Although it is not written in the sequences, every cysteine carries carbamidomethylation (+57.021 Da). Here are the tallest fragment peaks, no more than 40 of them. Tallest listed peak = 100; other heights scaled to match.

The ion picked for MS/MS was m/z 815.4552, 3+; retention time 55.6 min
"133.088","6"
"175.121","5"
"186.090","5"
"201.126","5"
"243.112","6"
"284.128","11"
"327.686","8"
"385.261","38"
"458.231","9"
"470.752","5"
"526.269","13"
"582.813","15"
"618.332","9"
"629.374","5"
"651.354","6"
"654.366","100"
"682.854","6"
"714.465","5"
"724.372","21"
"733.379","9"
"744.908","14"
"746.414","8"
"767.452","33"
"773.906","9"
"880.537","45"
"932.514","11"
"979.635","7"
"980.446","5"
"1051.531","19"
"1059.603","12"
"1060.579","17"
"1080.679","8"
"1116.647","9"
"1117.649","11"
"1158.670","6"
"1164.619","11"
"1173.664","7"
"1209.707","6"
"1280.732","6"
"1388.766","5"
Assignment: SIHIEASQGQIAETVLLPGDPLR
Estimated confidence: near certain, 99%
Modified residues: none; Formula: C107H178N30O35; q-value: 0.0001; Protein's organism: Carnobacterium divergens
Peak annotations:
  175.121 y1
  186.090 int(QG)
  201.126 b2
  327.686 y6^2
  385.261 y3
  526.269 b10^2
  582.813 b11^2
  618.332 b12^2
  651.354 b6
  654.366 y6
  682.854 b13^2
  724.372 b14-H2O^2
  733.379 b14^2
  767.452 y7
  773.906 b15-H2O^2
  880.537 y8
  1051.531 b10
  1164.619 b11
  1209.707 y11
  1280.732 y12
Probable second peptide in the scan: NGATEVDMVINVGALK (2+, m/z 815.94): b3 243.112, y7 714.465, y10 1059.603, y11 1158.670, y13 1388.766

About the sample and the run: Experimental condition: material: bacterial cells; medium: meat simulation medium; time: exponential growth phase. Peptides were produced with trypsin as the protease. The fragmentation method was HCD, and the measurements were made on Q Exactive HF-X.